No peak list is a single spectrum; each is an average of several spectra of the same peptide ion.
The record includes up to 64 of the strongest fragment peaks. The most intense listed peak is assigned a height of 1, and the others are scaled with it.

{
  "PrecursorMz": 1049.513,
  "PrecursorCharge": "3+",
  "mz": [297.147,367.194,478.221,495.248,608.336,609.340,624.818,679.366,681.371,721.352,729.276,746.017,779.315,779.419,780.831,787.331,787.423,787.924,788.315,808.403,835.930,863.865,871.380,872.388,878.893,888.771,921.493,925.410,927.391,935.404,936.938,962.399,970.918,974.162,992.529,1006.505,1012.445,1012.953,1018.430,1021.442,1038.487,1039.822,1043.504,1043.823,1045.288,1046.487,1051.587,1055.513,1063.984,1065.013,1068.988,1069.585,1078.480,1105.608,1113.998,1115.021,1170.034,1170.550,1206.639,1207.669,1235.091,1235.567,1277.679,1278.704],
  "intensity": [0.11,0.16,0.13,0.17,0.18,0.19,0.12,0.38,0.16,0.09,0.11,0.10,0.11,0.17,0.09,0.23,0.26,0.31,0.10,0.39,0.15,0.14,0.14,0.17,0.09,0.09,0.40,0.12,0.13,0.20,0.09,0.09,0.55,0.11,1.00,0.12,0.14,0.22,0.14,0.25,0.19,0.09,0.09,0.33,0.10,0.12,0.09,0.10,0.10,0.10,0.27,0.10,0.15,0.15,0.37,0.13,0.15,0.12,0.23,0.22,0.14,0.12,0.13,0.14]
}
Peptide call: GGDPHVLC[+57.0215]FVDFDNPAQATIALEALQGYK (confidence 0.90)
Modified residues: carbamidomethylation on C8
Chemical formula: C141H212N36O44S
Share of listed intensity explained: 60%
Order taken from the database: G1-N14, P15-A16, G27-K29
Ions assigned: 297.147 internal PAQ, 367.194 y3, 478.221 y4-NH3, 495.248 y4, 608.336 y5, 679.366 y6, 787.331 b14 2+, 787.423 y15 2+, 787.924 y15 2+ M+1, 808.403 y7, 835.930 y16-NH3 2+, 871.380 b16 2+, 921.493 y8, 935.404 b17 2+, 962.399 b18-NH3 2+, 970.918 b18 2+, 992.529 y9, 1012.445 b19-H2O 2+, 1012.953 b19-H2O 2+ M+1, 1021.442 b19 2+, 1043.504 precursor-H2O 3+, 1043.823 precursor-NH3 3+, 1068.988 b20-H2O 2+, 1105.608 y10, 1170.034 b22 2+, 1170.550 b22 2+ M+1, 1206.639 y11, 1277.679 y12

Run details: Derived from Zea mays. Fragmentation | CID.